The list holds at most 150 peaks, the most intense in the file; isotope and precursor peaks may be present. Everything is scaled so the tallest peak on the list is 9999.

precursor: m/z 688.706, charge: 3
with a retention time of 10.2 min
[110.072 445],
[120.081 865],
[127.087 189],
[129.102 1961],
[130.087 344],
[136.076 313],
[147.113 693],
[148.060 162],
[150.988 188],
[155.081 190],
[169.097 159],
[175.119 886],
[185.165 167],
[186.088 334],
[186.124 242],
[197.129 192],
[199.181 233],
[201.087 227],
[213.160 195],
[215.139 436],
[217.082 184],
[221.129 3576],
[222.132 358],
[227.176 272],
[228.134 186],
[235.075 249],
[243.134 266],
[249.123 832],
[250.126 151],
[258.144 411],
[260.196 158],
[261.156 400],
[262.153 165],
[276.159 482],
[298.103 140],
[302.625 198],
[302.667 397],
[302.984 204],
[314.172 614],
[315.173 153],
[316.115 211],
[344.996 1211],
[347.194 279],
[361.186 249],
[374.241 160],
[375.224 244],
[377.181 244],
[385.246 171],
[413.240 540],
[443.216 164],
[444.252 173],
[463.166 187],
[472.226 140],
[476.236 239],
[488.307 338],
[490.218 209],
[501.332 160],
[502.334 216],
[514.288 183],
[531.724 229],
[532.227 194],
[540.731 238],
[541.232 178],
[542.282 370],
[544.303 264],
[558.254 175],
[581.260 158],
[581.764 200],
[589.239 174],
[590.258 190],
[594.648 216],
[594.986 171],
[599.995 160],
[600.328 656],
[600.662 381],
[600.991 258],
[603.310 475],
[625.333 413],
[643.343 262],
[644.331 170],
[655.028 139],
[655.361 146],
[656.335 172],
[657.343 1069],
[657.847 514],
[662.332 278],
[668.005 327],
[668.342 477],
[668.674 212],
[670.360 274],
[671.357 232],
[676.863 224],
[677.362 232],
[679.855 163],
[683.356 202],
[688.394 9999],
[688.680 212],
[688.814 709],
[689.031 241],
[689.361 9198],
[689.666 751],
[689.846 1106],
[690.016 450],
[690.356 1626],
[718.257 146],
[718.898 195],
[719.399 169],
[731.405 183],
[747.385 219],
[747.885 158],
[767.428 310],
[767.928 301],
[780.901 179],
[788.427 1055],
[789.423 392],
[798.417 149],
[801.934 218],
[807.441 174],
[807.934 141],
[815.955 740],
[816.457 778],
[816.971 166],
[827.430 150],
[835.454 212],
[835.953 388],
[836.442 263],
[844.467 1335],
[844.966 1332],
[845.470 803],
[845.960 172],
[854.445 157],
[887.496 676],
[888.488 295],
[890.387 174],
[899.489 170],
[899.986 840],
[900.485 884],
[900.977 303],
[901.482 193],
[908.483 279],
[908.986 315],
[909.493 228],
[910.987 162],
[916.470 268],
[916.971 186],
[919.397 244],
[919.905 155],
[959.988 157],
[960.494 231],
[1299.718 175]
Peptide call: TFQGPPHGIQVERDKLNK (0.99)
Modifications: none; Elemental formula: C91H146N28O27; Theoretical neutral mass: 2063.0912 Da; Intensity explained: 26%; Bond coverage: 9 of 17; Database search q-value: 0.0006; Observed mass: 2063.096 Da
Matched peaks:
110.072 → imm H
120.081 → imm F
129.102 → y1-H2O
130.087 → y1-NH3
147.113 → y1
221.129 → a2
222.132 → a2 M+1
249.123 → b2
250.126 → b2 M+1
261.156 → y2
374.241 → y3
377.181 → b3
502.334 → y4
600.328 → y5-NH3
718.898 → y12^2
719.399 → y12^2 M+1
767.428 → y13^2
767.928 → y13^2 M+1
807.441 → y14-NH3^2
815.955 → y14^2
816.457 → y14^2 M+1
835.454 → y15-H2O^2
835.953 → y15-NH3^2
844.467 → y15^2
844.966 → y15^2 M+1
845.470 → y15^2 M+2
899.489 → y16-H2O^2
899.986 → y16-NH3^2
900.485 → y16-NH3^2 M+1
Likely co-fragmented peptide: M[Oxidation]SGGDHIHAGTVVGKLEGER (3+, m/z 689.34): y1 175.119, b2 235.075, y5 603.310, y6 731.405, y7 788.427, y8 887.496

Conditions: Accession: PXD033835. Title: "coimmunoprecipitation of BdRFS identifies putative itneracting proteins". organism=Brachypodium distachyon. Sample details: material: leaf; health: healthy; extract: co-immunoprecipitation eluate, in-gel trypsin digest. Proteolytic enzyme: trypsin. Run on Q Exactive HF, fragmented with HCD.